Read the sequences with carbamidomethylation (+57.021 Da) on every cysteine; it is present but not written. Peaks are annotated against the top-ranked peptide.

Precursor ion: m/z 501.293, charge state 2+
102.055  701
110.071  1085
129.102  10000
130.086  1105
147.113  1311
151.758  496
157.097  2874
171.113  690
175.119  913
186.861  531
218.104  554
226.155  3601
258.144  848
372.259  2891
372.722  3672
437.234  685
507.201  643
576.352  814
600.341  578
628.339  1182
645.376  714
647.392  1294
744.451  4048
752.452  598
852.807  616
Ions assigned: y1 at 147.113, y3 at 372.259, y5 at 576.352, y6 at 647.392, y7 at 744.451, y7++ at 372.722, b2 at 157.097, b3 at 258.144, y1-NH3 at 130.086, a2 at 129.102, int(PK) at 226.155
Hits: {"GVTPAGFPKK": "99%"}
Mods: none | Protein match: Palladin (PALLD, Q8WX93) | Residues: 875-884 | Organism: Homo sapiens | Measured neutral mass: 1000.571 Da | Residues the ladder does not order: G1-V2, G6-F7, P8-K9

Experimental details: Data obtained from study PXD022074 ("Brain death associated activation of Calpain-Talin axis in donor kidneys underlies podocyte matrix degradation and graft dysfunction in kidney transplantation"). The sample was sourced from Homo sapiens. Experimental condition: run type: fraction series; material: kidney cortex biopsy, pooled; fraction: gel slice 09. The protease used was trypsin. Instrument of acquisition: Q Exactive HF.